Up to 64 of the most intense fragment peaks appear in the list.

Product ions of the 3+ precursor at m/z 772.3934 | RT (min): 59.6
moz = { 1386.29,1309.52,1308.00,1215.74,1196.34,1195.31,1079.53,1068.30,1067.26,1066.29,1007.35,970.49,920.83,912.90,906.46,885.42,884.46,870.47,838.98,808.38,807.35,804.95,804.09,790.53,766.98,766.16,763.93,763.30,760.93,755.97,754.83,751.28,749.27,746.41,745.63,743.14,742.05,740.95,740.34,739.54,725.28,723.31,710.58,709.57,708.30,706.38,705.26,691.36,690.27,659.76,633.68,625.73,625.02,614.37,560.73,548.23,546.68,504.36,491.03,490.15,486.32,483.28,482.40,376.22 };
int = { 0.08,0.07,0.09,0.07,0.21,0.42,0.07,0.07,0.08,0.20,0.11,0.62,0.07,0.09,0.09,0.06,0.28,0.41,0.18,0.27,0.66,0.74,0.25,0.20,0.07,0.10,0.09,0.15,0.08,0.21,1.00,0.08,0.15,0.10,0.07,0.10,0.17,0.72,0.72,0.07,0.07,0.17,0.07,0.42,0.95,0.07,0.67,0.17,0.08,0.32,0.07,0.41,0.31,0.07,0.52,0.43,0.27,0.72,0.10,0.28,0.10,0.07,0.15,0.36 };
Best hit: (tmt)-QQQQQHIEC(cam)VVC(cam)GDK(tmt)
Probability correct: 0.99
Also possible: none in contention
Modified residues: a TMT 6/10/11-plex tag on the N-terminus, carbamidomethylation on C9, carbamidomethylation on C12 and a TMT 6/10/11-plex tag on K15
Formula: C90[13C]8H161N27[15N]2O31S2
Mass error: +0.9 ppm
Bond coverage: 12 of 14
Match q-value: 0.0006
Source protein: COUP transcription factor 2 (NR2F2, P24468)
Observed mass: 2314.158 Da
Stretches of unproven order: Q1-Q2
Fragment matches:
m/z 376.22: y1
m/z 486.32: b2
m/z 504.36: b6(2+)
m/z 548.23: y3
m/z 560.73: b7(2+)
m/z 614.37: b3
m/z 625.73: b8(2+)
m/z 690.27: y4-H2O
m/z 691.36: y4-NH3
m/z 705.26: b9(2+)
m/z 708.30: y4
m/z 723.31: y10(2+)
m/z 725.28: b4-NH3
m/z 754.83: b10(2+)
m/z 807.35: y5
m/z 808.38: y5 M+1
m/z 870.47: b5
m/z 884.46: b12(2+)
m/z 906.46: y6
m/z 912.90: b13(2+)
m/z 970.49: b14(2+)
m/z 1007.35: b6

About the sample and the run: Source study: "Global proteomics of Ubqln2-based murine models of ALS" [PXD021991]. Species listed for the study: Homo sapiens and Mus musculus. Digestion enzyme: trypsin. Ions fragmented via CID. Expect fragment mass errors of up to 0.5 m/z.